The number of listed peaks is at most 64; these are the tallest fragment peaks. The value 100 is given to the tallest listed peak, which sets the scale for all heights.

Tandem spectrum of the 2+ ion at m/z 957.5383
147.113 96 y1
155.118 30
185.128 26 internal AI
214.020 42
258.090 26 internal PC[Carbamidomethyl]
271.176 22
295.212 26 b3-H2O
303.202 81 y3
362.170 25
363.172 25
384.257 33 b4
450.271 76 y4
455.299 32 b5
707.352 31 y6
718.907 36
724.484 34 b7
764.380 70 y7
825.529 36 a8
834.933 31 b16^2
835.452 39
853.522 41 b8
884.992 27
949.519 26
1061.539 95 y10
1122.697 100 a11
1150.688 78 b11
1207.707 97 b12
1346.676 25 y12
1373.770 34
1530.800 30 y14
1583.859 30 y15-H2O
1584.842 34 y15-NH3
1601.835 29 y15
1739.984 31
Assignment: KAIAALREPSLGPC[Carbamidomethyl]FGVK, very strong, 99%
Chemical formula: C86H144N24O23S
Monoisotopic mass: 1913.0557 Da
Precursor error: +3.3 ppm
Explained intensity: 77%
Backbone bonds with an ion: 12 of 17
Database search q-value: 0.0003
Precursor neutral mass: 1913.062 Da
Order not shown by the fragments: K1-I3, P9-L11, P13-C14

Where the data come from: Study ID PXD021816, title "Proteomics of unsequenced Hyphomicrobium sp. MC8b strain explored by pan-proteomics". The analysed material came from Hyphomicrobium sp. MC8b. Sample details: strain: MC8b; material: cells; medium: mineral minimal medium; time: exponential phase; genome: PRJEB40967. Protease used: trypsin. Instrument for these spectra: Q Exactive HF.